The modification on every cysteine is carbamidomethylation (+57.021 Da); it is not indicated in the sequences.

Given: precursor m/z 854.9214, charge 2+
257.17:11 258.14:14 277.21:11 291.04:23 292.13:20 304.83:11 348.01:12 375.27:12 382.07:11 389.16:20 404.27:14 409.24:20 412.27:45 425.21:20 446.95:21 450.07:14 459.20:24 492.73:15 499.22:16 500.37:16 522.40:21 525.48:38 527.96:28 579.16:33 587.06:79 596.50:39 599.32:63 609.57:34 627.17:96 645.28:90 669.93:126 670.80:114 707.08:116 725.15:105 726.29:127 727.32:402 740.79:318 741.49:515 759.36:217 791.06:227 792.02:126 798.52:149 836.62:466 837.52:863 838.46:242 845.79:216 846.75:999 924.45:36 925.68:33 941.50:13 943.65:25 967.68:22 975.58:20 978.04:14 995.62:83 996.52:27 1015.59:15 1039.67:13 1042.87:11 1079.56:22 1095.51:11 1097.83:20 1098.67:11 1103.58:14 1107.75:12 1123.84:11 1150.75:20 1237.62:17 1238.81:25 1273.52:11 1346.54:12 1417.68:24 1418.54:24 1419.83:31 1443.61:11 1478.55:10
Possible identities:
1. QQTNNQAQAEALHQK (0.99)
Modified residues: none | Formula: C69H113N25O26 | Calculated monoisotopic mass: 1707.8289 Da | Matched intensity: 19% | Backbone bonds with an ion: 8 of 14 | Order not fixed by the main ion series: T3-Q6, Q8-A9, H13-K15
Fragment ions: y3 = 412.27; y4 = 525.48; y5 = 596.50; y6 = 725.15; y8 = 924.45; y9 = 995.62; y13^2 = 727.32; y14^2 = 791.06; b9-NH3 = 967.68; b13-NH3 = 1417.68; prec-H2O^2 = 845.79; y9+i = 996.52; b13-NH3+i = 1418.54

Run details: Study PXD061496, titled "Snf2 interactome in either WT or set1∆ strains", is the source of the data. Organism: Saccharomyces cerevisiae. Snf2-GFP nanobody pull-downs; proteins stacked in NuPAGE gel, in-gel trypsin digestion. Sample conditions: material: Snf2-GFP affinity purification; extract: GFP nanobody pull-down, in-gel trypsin digest. Digestion protease: trypsin. Instrument of acquisition: Orbitrap Fusion. Expect fragment mass errors of up to 0.5 m/z.